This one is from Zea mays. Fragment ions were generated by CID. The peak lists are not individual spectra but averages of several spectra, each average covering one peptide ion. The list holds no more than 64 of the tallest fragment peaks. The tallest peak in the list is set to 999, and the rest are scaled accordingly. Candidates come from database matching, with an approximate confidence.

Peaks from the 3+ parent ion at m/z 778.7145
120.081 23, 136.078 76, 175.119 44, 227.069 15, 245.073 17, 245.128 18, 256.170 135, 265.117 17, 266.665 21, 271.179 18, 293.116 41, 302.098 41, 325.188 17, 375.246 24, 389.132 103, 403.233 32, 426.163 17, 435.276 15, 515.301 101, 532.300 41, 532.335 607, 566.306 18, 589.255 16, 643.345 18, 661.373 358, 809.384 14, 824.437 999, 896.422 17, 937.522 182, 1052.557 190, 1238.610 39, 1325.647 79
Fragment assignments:
175.12  y(1) +R
435.28  y(3) +FL
532.34  y(4) +P
266.67  y(4)^2
661.37  y(5) +E
824.44  y(6) +Y
937.52  y(7) +I
1052.56  y(8) +D
1238.61  y(10) +GE
1325.65  y(11) +S
256.17  b(3) +AAL
403.23  b(4) +F
566.31  b(5) +Y
809.38  b(7) +DQ
896.42  b(8) +S
271.18  y(2)-NH3
515.30  y(4)-NH3
643.35  y(5)-H2O
375.25  a(4)
245.13  int. PF
265.12  int. YE-CO
293.12  int. YE
302.10  int. GED
389.13  int. SGED
426.16  int. FYD
120.08  Imm-F
136.08  Imm-Y
Peptide call: AALFYDQSLSGEDIYEPFLR, 99%
Elemental formula: C108H156N24O34 | Monoisotopic mass: 2333.1216 Da